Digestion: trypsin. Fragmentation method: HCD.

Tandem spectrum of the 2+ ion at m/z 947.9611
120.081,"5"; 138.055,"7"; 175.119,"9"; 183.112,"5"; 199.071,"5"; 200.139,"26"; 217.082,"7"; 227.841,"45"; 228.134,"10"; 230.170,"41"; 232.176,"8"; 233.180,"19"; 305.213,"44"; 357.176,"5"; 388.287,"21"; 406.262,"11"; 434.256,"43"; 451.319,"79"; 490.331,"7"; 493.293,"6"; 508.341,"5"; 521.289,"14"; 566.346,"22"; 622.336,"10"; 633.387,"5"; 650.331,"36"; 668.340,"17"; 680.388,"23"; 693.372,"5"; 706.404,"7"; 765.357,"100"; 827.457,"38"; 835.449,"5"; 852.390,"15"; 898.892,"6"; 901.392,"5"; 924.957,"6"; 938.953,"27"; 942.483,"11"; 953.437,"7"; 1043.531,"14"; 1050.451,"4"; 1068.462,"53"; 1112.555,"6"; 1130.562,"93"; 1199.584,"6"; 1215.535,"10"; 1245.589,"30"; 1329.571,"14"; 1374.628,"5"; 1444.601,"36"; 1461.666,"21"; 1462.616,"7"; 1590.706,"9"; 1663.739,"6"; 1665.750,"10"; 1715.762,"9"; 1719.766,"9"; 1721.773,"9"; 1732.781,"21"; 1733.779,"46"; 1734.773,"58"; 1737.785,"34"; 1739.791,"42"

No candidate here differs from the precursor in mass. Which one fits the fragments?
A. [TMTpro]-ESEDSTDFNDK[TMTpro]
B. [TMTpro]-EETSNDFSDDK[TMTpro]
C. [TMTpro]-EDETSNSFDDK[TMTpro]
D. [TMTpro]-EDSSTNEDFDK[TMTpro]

A, namely [TMTpro]-ESEDSTDFNDK[TMTpro]. b and y ions matched: 20 for A, 6 for B, 6 for C and 6 for D.

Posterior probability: 0.99
Labelled peaks:
- imm(F), 120.081
- int. SE-H2O, 199.071
- int. SE, 217.082
- cleaved tag, 305.213
- a(1), 406.262
- b(1), 434.256
- y(1), 451.319
- a(2), 493.293
- b(2), 521.289
- y(2), 566.346
- a(3), 622.336
- b(3), 650.331
- y(3), 680.388
- b(4), 765.357
- y(4), 827.457
- b(5), 852.390
- prec-H2O++, 938.953
- y(5), 942.483
- b(6), 953.437
- y(6), 1043.531
- b(7)-H2O, 1050.451
- b(7), 1068.462
- y(7)-H2O, 1112.555
- y(7), 1130.562
- b(8), 1215.535
- y(8), 1245.589
- b(9), 1329.571
- y(9), 1374.628
- b(10), 1444.601
- y(10), 1461.666